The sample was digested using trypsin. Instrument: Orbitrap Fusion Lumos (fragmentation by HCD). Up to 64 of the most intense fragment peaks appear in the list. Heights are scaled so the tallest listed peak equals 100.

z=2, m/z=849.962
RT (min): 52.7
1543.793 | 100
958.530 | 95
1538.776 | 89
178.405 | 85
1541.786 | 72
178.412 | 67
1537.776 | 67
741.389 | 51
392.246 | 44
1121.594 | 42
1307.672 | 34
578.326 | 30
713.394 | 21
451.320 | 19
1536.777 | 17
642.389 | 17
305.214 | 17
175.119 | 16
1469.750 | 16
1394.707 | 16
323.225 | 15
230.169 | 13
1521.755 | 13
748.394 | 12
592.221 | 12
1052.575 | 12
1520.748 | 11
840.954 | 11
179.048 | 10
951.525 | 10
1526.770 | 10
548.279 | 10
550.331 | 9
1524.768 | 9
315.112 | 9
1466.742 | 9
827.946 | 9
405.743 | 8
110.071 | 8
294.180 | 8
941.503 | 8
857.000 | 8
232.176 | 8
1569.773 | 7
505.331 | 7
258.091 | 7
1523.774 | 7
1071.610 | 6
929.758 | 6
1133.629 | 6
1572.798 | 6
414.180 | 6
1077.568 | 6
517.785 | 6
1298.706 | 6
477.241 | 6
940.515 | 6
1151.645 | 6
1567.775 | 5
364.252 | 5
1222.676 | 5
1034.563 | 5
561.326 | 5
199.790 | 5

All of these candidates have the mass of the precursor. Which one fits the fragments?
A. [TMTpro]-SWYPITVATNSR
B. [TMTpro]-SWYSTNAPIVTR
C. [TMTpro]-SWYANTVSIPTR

A; [TMTpro]-SWYPITVATNSR.

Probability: 0.99
Identified fragments: y1 175.119 | whole tag 305.214 | a1 364.252 | b1 392.246 | y4 477.241 | y5 548.279 | a2 550.331 | b2 578.326 | a3 713.394 | b3 741.389 | y7 748.394 | precursor-H2O 2+ 840.954 | y9-H2O 940.515 | y9-NH3 941.503 | b5 951.525 | y9 958.530 | b6-H2O 1034.563 | b6 1052.575 | y10 1121.594 | b7-H2O 1133.629 | b7 1151.645 | b8 1222.676 | y11 1307.672